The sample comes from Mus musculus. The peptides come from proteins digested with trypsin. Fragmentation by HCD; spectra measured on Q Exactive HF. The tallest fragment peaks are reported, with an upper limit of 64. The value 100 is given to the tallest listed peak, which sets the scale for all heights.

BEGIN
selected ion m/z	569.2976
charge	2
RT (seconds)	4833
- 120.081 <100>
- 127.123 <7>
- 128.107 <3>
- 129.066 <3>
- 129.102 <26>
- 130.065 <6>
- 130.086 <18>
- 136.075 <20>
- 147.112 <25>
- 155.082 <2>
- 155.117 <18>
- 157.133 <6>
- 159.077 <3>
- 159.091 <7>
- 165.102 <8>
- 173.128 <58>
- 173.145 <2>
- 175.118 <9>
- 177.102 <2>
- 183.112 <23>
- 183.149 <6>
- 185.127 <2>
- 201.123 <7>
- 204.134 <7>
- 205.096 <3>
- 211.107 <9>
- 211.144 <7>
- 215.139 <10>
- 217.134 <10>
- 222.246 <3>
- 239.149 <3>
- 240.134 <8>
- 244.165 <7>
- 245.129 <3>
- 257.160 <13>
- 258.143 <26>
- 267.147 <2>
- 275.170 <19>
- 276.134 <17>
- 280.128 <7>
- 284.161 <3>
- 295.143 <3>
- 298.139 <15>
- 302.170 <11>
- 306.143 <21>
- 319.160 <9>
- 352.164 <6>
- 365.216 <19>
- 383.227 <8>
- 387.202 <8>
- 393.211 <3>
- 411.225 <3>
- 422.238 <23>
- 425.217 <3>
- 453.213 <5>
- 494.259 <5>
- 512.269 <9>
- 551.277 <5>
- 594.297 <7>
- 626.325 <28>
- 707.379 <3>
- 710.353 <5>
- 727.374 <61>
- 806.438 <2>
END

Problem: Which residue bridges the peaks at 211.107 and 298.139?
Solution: They sit 87.032 apart, and that matches serine (S) (residue mass 87.032).

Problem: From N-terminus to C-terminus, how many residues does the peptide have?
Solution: 10 residues.

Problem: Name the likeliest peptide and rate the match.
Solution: [-17.0265]-QVSITGFFQK - confident

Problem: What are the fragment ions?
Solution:
120.08 imm F
727.37 y_6+
173.13 internal-SI-CO
626.33 y_5+
129.10 y_1-H2O+
258.14 y_2-NH3+
147.11 y_1+
422.24 y_3+
183.11 a_2+
306.14 internal-TGF
275.17 y_2+
130.09 y_1-NH3+
276.13 internal-FQ
298.14 b_3+
257.16 y_2-H2O+
302.17 internal-SIT
215.14 internal-IT
512.27 b_5+
211.11 b_2+
383.23 a_4+
201.12 internal-SI
280.13 b_3-H2O+
352.16 internal-GFF
710.35 y_6-NH3+
453.21 internal-TGFF
494.26 b_5-H2O+
551.28 b_6-H2O+
393.21 b_4-H2O+
205.10 internal-GF
159.08 internal-TG
284.16 internal-SIT-H2O
295.14 internal-FF
411.23 b_4+
177.10 internal-GF-CO
267.15 internal-FF-CO